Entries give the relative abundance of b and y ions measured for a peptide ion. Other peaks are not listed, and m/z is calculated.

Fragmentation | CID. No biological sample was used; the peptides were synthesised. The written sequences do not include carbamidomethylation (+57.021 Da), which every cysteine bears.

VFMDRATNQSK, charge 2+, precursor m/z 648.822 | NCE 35
1197.568 [5] y10
1150.531 [66] b10
1063.499 [93] b9
1050.500 [62] y9
935.440 [58] b8
919.459 [30] y8
821.397 [49] b7
804.432 [76] y7
720.350 [21] b6
599.288 [100] y10(2+)
577.294 [20] y5
575.769 [15] b10(2+)
532.253 [13] b9(2+)
525.753 [65] y9(2+)
493.212 [17] b4
476.246 [34] y4
468.224 [4] b8(2+)
460.233 [14] y8(2+)
411.202 [1] b7(2+)
402.720 [55] y7(2+)
378.185 [4] b3
362.203 [7] y3
360.679 [1] b6(2+)
325.160 [1] b5(2+)
324.669 [1] y6(2+)
289.151 [1] y5(2+)
247.144 [31] b2
234.145 [25] y2

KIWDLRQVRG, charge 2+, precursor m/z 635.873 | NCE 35
1142.643 [6] y9
1039.605 [4] b8
1029.559 [11] y8
940.536 [5] b7
843.480 [8] y7
812.478 [10] b6
728.453 [100] y6
656.377 [3] b5
615.369 [6] y5
598.357 [98] b9(2+)
571.825 [17] y9(2+)
543.293 [69] b4
520.306 [3] b8(2+)
515.283 [27] y8(2+)
459.267 [18] y4
428.266 [6] b3
422.243 [3] y7(2+)
364.730 [58] y6(2+)
331.209 [5] y3
308.188 [1] y5(2+)
242.186 [5] b2
232.140 [1] y2

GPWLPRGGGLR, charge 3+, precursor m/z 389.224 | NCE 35
878.463 [1] b9
821.442 [1] b8
764.420 [1] b7
707.399 [1] b6
554.822 [1] y10(2+)
551.298 [1] b5
506.296 [100] y9(2+)
496.277 [1] b10(2+)
459.267 [1] y5
454.245 [5] b4
413.256 [37] y8(2+)
402.246 [1] y4
382.714 [4] b7(2+)
356.714 [45] y7(2+)
354.203 [1] b6(2+)
345.224 [1] y3
341.161 [9] b3
308.188 [1] y6(2+)
288.203 [1] y2
230.137 [1] y5(2+)
175.119 [1] y1
173.116 [1] y3(2+)
155.081 [5] b2

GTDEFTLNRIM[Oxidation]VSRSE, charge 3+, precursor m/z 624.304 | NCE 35
1147.574 [1] b10
1107.557 [1] y9
1034.490 [3] b9
907.441 [1] y15(2+)
878.389 [2] b8
862.425 [6] b15(2+)
856.917 [47] y14(2+)
837.413 [19] y7
818.909 [5] b14(2+)
799.404 [22] y13(2+)
764.346 [7] b7
740.859 [1] b13(2+)
734.882 [51] y12(2+)
724.329 [44] y6
697.343 [4] b12(2+)
661.348 [100] y11(2+)
651.262 [5] b6
647.808 [6] b11(2+)
610.824 [25] y10(2+)
577.294 [11] y5
574.291 [20] b10(2+)
554.282 [62] y9(2+)
550.214 [12] b5
517.749 [28] b9(2+)
497.261 [15] y8(2+)
478.226 [7] y4
419.210 [6] y7(2+)
403.146 [9] b4
391.194 [1] y3
362.668 [3] y6(2+)
289.151 [1] y5(2+)
274.103 [2] b3
235.092 [1] y2
196.100 [1] y3(2+)

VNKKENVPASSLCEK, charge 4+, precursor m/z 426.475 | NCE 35
1067.584 [1] b10
812.462 [1] b7
778.891 [1] b14(2+)
723.334 [3] y6
714.369 [1] b13(2+)
713.394 [1] b6
681.340 [1] y12(2+)
636.302 [17] y5
634.354 [6] b12(2+)
617.293 [23] y11(2+)
599.351 [2] b5
577.812 [87] b11(2+)
552.771 [2] y10(2+)
549.270 [43] y4
535.275 [7] y14(3+)
534.296 [46] b10(2+)
519.596 [4] b14(3+)
497.261 [1] y13(3+)
490.780 [37] b9(2+)
476.582 [8] b13(3+)
470.309 [3] b4
455.261 [9] b8(2+)
454.562 [1] y12(3+)
446.216 [2] y8(2+)
436.186 [100] y3
423.238 [1] b12(3+)
397.689 [4] y7(2+)
385.544 [5] b11(3+)
362.171 [20] y6(2+)
356.533 [16] b10(3+)
342.214 [2] b3
327.522 [11] b9(3+)
318.655 [27] y5(2+)
303.843 [5] b8(3+)
300.179 [1] b5(2+)
276.155 [6] y2
275.139 [17] y4(2+)
271.492 [1] b7(3+)
238.470 [1] b6(3+)
218.597 [6] y3(2+)
214.119 [3] b2
200.455 [1] b5(3+)
157.441 [1] b4(3+)
147.113 [3] y1
138.581 [1] y2(2+)

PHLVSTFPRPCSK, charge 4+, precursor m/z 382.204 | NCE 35
782.420 [1] b7
744.382 [1] y6
646.345 [1] y11(2+)
635.351 [13] b6
540.269 [67] y9(2+)
534.303 [5] b5
518.290 [1] b9(2+)
496.753 [22] y8(2+)
491.228 [1] y4
460.568 [18] b12(3+)
447.271 [13] b4
446.229 [31] y7(2+)
440.240 [1] b8(2+)
431.557 [1] b11(3+)
431.232 [1] y11(3+)
394.175 [1] y3
393.538 [1] y10(3+)
391.713 [3] b7(2+)
372.695 [100] y6(2+)
360.515 [16] y9(3+)
348.203 [7] b3
345.863 [1] b9(3+)
331.504 [3] y8(3+)
324.168 [2] y5(2+)
318.179 [3] b6(2+)
297.822 [5] y7(3+)
267.655 [6] b5(2+)
248.799 [6] y6(3+)
246.118 [1] y4(2+)
235.119 [10] b2
234.145 [1] y2
224.139 [7] b4(2+)
216.448 [1] y5(3+)
147.113 [1] y1

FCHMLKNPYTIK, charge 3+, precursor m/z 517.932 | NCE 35
1405.676 [1] b11
1191.544 [1] b9
1107.623 [1] y9
1028.480 [1] b8
976.583 [3] y8
931.428 [4] b7
863.499 [4] y7
817.385 [14] b6
735.404 [42] y6
703.341 [46] b11(2+)
702.860 [46] y11(2+)
689.290 [35] b5
646.799 [20] b10(2+)
622.845 [100] y10(2+)
621.361 [83] y5
596.276 [5] b9(2+)
576.206 [10] b4
554.315 [21] y9(2+)
524.308 [4] y4
514.744 [1] b8(2+)
488.795 [17] y8(2+)
466.217 [66] b7(2+)
445.165 [15] b3
432.253 [22] y7(2+)
409.196 [29] b6(2+)
368.205 [12] y6(2+)
361.245 [7] y3
345.149 [2] b5(2+)
311.184 [25] y5(2+)
308.106 [23] b2
260.197 [4] y2
223.086 [2] b3(2+)
181.126 [1] y3(2+)
147.113 [2] y1

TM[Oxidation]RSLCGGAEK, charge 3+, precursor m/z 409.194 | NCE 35
950.418 [1] b9
879.381 [1] b8
822.360 [1] b7
821.382 [1] y8
765.338 [3] b6
734.350 [3] y7
621.266 [68] y6
605.308 [23] b5
562.763 [48] y10(2+)
540.234 [18] b10(2+)
492.223 [13] b4
489.245 [69] y9(2+)
475.713 [11] b9(2+)
461.235 [100] y5
440.194 [5] b8(2+)
411.195 [1] y8(2+)
405.191 [1] b3
404.214 [23] y4
383.173 [28] b6(2+)
367.679 [9] y7(2+)
347.193 [8] y3
311.137 [64] y6(2+)
303.157 [26] b5(2+)
276.155 [5] y2
249.090 [8] b2
246.615 [5] b4(2+)
231.121 [5] y5(2+)
203.099 [2] b3(2+)
174.100 [1] y3(2+)
147.113 [9] y1

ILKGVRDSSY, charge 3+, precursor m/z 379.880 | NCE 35
869.520 [1] b8
783.363 [1] y7
782.488 [1] b7
726.342 [1] y6
667.461 [1] b6
627.273 [1] y5
512.775 [10] y9(2+)
511.360 [1] b5
478.780 [100] b9(2+)
456.233 [15] y8(2+)
435.264 [2] b8(2+)
412.292 [1] b4
392.185 [1] y7(2+)
391.748 [1] b7(2+)
363.674 [1] y6(2+)
355.270 [1] b3
334.234 [1] b6(2+)
269.113 [1] y2
256.184 [1] b5(2+)
227.175 [4] b2
182.081 [19] y1
178.139 [1] b3(2+)

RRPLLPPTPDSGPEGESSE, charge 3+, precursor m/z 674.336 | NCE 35
1708.791 [1] y17
1498.654 [1] y15
1385.570 [11] y14
1384.770 [1] b13
1288.518 [1] y13
1191.465 [1] y12
1143.663 [1] b10
1090.417 [15] y11
1028.636 [1] b9
993.364 [1] y10
937.474 [56] b18(2+)
931.584 [1] b8
893.958 [59] b17(2+)
878.337 [5] y9
850.442 [100] b16(2+)
830.536 [1] b7
791.305 [4] y8
785.920 [12] b15(2+)
757.410 [45] b14(2+)
734.284 [3] y7
692.888 [1] b13(2+)
644.362 [13] b12(2+)
637.231 [2] y6
636.430 [9] b5
615.851 [13] b11(2+)
572.335 [14] b10(2+)
523.346 [1] b4
508.189 [9] y5
466.295 [63] b8(2+)
451.167 [2] y4
415.772 [2] b7(2+)
410.262 [1] b3
367.245 [4] b6(2+)
322.124 [8] y3
318.719 [35] b5(2+)
313.210 [1] b2
262.177 [1] b4(2+)
235.092 [6] y2
205.635 [1] b3(2+)

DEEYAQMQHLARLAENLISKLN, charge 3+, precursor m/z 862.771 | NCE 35
1899.865 [1] b16
1785.823 [1] b15
1719.986 [1] y15
1656.780 [1] b14
1591.928 [1] y14
1585.743 [1] b13
1472.659 [1] b12
1454.869 [1] y13
1341.785 [1] y12
1316.558 [5] b11
1270.748 [1] y11
1245.521 [8] b10
1171.618 [75] y20(2+)
1132.436 [7] b9
1114.647 [5] y10
1107.097 [91] y19(2+)
1107.036 [91] b19(2+)
1063.520 [95] b18(2+)
1025.565 [26] y18(2+)
1006.978 [100] b17(2+)
1001.563 [6] y9
995.378 [4] b8
990.046 [15] y17(2+)
950.436 [29] b16(2+)
930.525 [8] y8
926.017 [26] y16(2+)
893.415 [28] b15(2+)
867.319 [4] b7
860.497 [1] y15(2+)
828.894 [18] b14(2+)
801.483 [10] y7
796.468 [22] y14(2+)
793.375 [15] b13(2+)
736.833 [9] b12(2+)
736.278 [4] b6
727.938 [16] y13(2+)
687.440 [4] y6
671.396 [7] y12(2+)
658.782 [1] b11(2+)
635.878 [5] y11(2+)
623.264 [1] b10(2+)
608.220 [5] b5
574.356 [9] y5
566.722 [1] b9(2+)
537.183 [6] b4
501.285 [1] y9(2+)
465.766 [1] y8(2+)
461.272 [12] y4
401.245 [1] y7(2+)
374.240 [14] y3
374.119 [14] b3
344.224 [1] y6(2+)
246.145 [1] y2
245.077 [2] b2

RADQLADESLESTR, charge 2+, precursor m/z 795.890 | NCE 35
1434.671 [9] y13
1416.660 [4] b13
1363.634 [3] y12
1315.612 [3] b12
1248.607 [43] y11
1228.580 [26] b11
1120.548 [7] y10
1099.538 [6] b10
1007.464 [9] y9
986.454 [5] b9
936.427 [9] y8
899.422 [19] b8
821.400 [86] y7
770.379 [100] b7
692.357 [27] y6
682.320 [1] y12(2+)
658.310 [1] b12(2+)
655.352 [7] b6
624.807 [6] y11(2+)
605.325 [3] y5
584.315 [6] b5
560.778 [1] y10(2+)
550.273 [1] b10(2+)
493.731 [1] b9(2+)
492.241 [3] y4
471.231 [5] b4
468.717 [1] y8(2+)
450.215 [2] b8(2+)
411.204 [1] y7(2+)
385.693 [1] b7(2+)
363.199 [17] y3
343.172 [41] b3
276.167 [2] y2
228.146 [1] b2

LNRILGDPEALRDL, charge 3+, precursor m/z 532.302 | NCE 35
1098.579 [1] y10
1079.584 [1] b10
1008.547 [1] b9
985.495 [2] y9
928.473 [1] y8
879.505 [1] b8
813.446 [11] y7
782.452 [43] b7
741.407 [2] y13(2+)
732.402 [8] b13(2+)
716.394 [5] y6
684.386 [2] y12(2+)
674.888 [7] b12(2+)
667.425 [3] b6
610.404 [6] b5
606.335 [1] y11(2+)
596.838 [5] b11(2+)
587.351 [21] y5
549.793 [1] y10(2+)
540.296 [4] b10(2+)
516.314 [13] y4
504.777 [24] b9(2+)
497.319 [3] b4
493.251 [2] y9(2+)
464.740 [3] y8(2+)
440.256 [2] b8(2+)
407.227 [100] y7(2+)
403.230 [7] y3
391.730 [18] b7(2+)
384.235 [2] b3
358.701 [1] y6(2+)
334.216 [1] b6(2+)
305.705 [2] b5(2+)
294.179 [1] y5(2+)
258.661 [1] y4(2+)
249.163 [1] b4(2+)
247.129 [1] y2
228.134 [1] b2